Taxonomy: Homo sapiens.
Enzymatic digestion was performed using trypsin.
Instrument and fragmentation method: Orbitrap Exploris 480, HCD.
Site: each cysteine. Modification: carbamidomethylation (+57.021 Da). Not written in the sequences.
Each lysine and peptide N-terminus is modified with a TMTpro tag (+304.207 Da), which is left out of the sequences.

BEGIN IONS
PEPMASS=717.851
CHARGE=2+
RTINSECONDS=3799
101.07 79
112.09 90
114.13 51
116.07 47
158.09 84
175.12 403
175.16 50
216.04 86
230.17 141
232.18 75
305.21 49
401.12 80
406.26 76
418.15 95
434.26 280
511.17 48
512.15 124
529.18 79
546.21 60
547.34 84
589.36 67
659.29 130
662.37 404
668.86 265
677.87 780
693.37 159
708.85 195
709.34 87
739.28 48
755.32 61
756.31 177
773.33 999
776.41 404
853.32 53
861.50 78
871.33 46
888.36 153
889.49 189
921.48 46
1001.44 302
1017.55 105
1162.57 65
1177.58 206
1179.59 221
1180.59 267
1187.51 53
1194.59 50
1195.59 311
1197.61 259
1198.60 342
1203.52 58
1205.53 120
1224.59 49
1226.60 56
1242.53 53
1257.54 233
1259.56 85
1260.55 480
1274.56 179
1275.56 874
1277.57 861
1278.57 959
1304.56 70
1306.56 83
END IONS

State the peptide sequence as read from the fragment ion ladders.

The precursor is at m/z 717.851, its charge is 2+, and its neutral mass is 1433.687 Da.

Starting from water plus a proton (19.018), the y series reads from the C-terminus:
y1 175.12: +156.10 = R
y2 418.15: +243.03 = Y(+79.97)
y3 546.21: +128.06 = Q
y4 659.29: +113.08 = L/I
y5 773.33: +114.04 = N
y6 888.36: +115.03 = D
y7 1001.44: +113.08 = L/I
Intact peptide (MH+) less the final y ion: 433.25 = E with the terminal +304.21

b ladder from the N-terminus, baseline proton = 1.007:
b1 434.26: +433.25 = E with the terminal +304.21
b2 547.34: +113.08 = L/I
b3 662.37: +115.03 = D
b4 776.41: +114.04 = N
b5 889.49: +113.08 = L/I
b6 1017.55: +128.06 = Q
Last b -> MH+ - H2O (whole peptide): 399.13 = an open gap

ELDNLQY[+79.9663]R matches; calculated mass 1433.688 Da. The mass differences alone cannot distinguish L from I.

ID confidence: almost certain
Fragment annotation: 773.33 = y5; 662.37 = b3; 776.41 = b4; 175.12 = y1; 1001.44 = y7; 434.26 = b1; 668.86 = parent-H3PO4++; 708.85 = parent-H2O++; 889.49 = b5; 756.31 = y5-NH3; 888.36 = y6; 659.29 = y4; 1017.55 = b6; 418.15 = y2; 112.09 = immonium R-NH3; 709.34 = parent-NH3++; 216.04 = immonium Y(ph); 547.34 = b2; 158.09 = y1-NH3; 401.12 = y2-NH3; 101.07 = immonium Q; 529.18 = y3-NH3; 861.50 = a5; 406.26 = a1; 546.21 = y3; 305.21 = intact tag; 871.33 = y6-NH3